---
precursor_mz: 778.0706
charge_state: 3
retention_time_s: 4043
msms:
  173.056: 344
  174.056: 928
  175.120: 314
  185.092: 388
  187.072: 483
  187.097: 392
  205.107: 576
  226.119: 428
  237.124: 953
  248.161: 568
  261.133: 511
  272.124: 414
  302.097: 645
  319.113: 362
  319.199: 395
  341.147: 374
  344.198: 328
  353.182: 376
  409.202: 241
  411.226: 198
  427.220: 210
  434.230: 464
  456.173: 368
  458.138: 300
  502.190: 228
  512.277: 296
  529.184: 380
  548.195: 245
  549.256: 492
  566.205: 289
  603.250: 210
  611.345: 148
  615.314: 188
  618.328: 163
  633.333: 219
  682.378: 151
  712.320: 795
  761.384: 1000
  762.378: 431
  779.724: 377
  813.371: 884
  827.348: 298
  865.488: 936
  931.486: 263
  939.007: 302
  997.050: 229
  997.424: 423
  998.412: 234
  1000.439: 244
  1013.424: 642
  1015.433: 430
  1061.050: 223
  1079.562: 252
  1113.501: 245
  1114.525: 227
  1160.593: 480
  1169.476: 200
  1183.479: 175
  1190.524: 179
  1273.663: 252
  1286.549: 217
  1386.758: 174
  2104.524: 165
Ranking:
* DPENFPFVIIGNKVDETNKR (confidence 90%)
Modifications: none | Chemical formula: C104H162N28O33 | Monoisotopic mass: 2331.1859 Da | Precursor error: +1.7 ppm | Intensity explained: 17% | From protein: Ras-related protein RAB7 (PF3D7_0903200, C0H516)
Peak labels: y1 (175.12), a2 (185.09), b4 (456.17), b5 (603.25), y6 (762.38), y15++ (865.49), y16++ (939.01), b19++ (1079.56), y10 (1160.59), y11 (1273.66), y12 (1386.76)

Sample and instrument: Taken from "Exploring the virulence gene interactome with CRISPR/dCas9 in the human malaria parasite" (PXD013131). The sample material stems from Plasmodium falciparum 3D7. Sample conditions: strain: 3D7. Protein digestion was performed with trypsin. Data were collected with HCD fragmentation on Q Exactive HF-X.